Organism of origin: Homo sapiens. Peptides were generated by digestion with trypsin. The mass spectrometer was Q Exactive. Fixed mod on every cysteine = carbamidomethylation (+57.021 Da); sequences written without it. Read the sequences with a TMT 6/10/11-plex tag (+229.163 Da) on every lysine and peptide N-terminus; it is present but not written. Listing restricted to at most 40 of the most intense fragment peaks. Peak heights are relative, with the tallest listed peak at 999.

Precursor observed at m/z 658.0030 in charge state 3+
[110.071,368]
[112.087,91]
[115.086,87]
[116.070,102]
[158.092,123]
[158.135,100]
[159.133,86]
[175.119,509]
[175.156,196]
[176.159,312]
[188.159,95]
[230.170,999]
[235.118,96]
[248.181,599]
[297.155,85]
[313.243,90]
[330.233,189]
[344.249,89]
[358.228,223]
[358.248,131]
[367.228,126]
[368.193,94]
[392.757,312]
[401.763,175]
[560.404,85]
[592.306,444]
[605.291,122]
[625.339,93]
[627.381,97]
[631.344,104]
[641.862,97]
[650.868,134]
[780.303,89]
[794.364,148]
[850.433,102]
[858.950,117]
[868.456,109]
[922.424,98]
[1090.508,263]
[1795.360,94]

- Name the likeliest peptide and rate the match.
  QKS(ph)PAQSDSTTQR - confident, 99%

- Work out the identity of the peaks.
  {"112.087": "imm(R-NH3)", "158.092": "y1-NH3", "175.119": "y1", "230.170": "cleaved tag", "297.155": "int PAQ", "330.233": "a1", "358.228": "b1", "358.248": "b2++", "392.757": "b3-H3PO4++", "592.306": "y5", "625.339": "p-H3PO4+++", "641.862": "b8-H3PO4++", "794.364": "y7", "922.424": "y8", "1090.508": "y10"}

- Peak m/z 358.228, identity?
  For m/z 358.228, the assignment is b1: the first residue (Q), charge 1+.

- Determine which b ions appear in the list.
  b1 and b2.

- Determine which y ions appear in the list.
  y1, y5, y7, y8 and y10.